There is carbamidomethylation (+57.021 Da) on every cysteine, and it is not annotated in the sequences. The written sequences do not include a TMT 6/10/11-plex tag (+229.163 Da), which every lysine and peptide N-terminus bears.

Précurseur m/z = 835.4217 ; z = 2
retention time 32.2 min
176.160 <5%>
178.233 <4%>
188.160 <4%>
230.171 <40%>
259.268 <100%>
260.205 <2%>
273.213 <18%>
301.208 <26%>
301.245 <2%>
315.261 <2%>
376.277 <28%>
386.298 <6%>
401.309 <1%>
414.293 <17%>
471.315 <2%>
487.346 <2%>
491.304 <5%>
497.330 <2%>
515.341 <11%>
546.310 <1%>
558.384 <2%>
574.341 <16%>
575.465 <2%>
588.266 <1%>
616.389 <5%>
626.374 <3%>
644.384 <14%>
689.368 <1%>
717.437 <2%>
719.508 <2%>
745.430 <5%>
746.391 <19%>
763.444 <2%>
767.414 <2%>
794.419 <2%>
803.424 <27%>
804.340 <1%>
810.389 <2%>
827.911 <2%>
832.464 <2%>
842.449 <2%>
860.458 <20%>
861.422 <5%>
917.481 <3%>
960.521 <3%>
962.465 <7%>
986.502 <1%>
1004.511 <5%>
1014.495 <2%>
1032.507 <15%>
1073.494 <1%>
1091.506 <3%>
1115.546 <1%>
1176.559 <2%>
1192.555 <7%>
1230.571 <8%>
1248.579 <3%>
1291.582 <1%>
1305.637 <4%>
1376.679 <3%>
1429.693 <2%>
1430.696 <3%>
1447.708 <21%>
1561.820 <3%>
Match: ALTETDGDM(ox)DK
Match probability: 99%
Modified residues: oxidation on M9
Formula: C63[13C]8H118N14[15N]2O27S
Precursor mass error: +0.4 ppm
Bonds covered: 10 of 10
Protein match: Elongation factor Ts (tsf, P80700)
Residues: 25-35
Protein's organism: Bacillus subtilis
Matched peaks:
176.160 <5%> "?"
178.233 <4%> "?"
188.160 <4%> "?"
230.171 <40%> "tag ion"
259.268 <100%> "?"
260.205 <2%> "?"
273.213 <18%> "a1+"
301.208 <26%> "b1+"
301.245 <2%> "?"
315.261 <2%> "?"
376.277 <28%> "y1+"
386.298 <6%> "a2+"
401.309 <1%> "?"
414.293 <17%> "b2+"
471.315 <2%> "?"
487.346 <2%> "a3+"
491.304 <5%> "y2+"
497.330 <2%> "b3-H2O+"
515.341 <11%> "b3+"
546.310 <1%> "?"
558.384 <2%> "?"
574.341 <16%> "y3-CH4SO+"
575.465 <2%> "?"
588.266 <1%> "?"
616.389 <5%> "a4+"
626.374 <3%> "b4-H2O+"
644.384 <14%> "b4+"
689.368 <1%> "y4-CH4SO+"
717.437 <2%> "a5+"
719.508 <2%> "?"
745.430 <5%> "b5+"
746.391 <19%> "y5-CH4SO+"
763.444 <2%> "?"
767.414 <2%> "?"
794.419 <2%> "?"
803.424 <27%> "parent-CH4SO++"
804.340 <1%> "?"
810.389 <2%> "y5+"
827.911 <2%> "?"
832.464 <2%> "a6+"
842.449 <2%> "b6-H2O+"
860.458 <20%> "b6+"
861.422 <5%> "y6-CH4SO+"
917.481 <3%> "b7+"
960.521 <3%> "?"
962.465 <7%> "y7-CH4SO+"
986.502 <1%> "?"
1004.511 <5%> "a8+"
1014.495 <2%> "b8-H2O+"
1032.507 <15%> "b8+"
1073.494 <1%> "?"
1091.506 <3%> "y8-CH4SO+"
1115.546 <1%> "b9-CH4SO+"
1176.559 <2%> "?"
1192.555 <7%> "y9-CH4SO+"
1230.571 <8%> "b10-CH4SO+"
1248.579 <3%> "?"
1291.582 <1%> "?"
1305.637 <4%> "y10-CH4SO+"
1376.679 <3%> "?"
1429.693 <2%> "?"
1430.696 <3%> "?"
1447.708 <21%> "?"
1561.820 <3%> "?"

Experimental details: Sample: Bacillus subtilis PY79. Conditions of this sample: strain: PY79; material: mature spores; extract: high pH reversed-phase peptide fraction; fraction: 1. Protein digestion was performed with trypsin. The instrument was Orbitrap Fusion.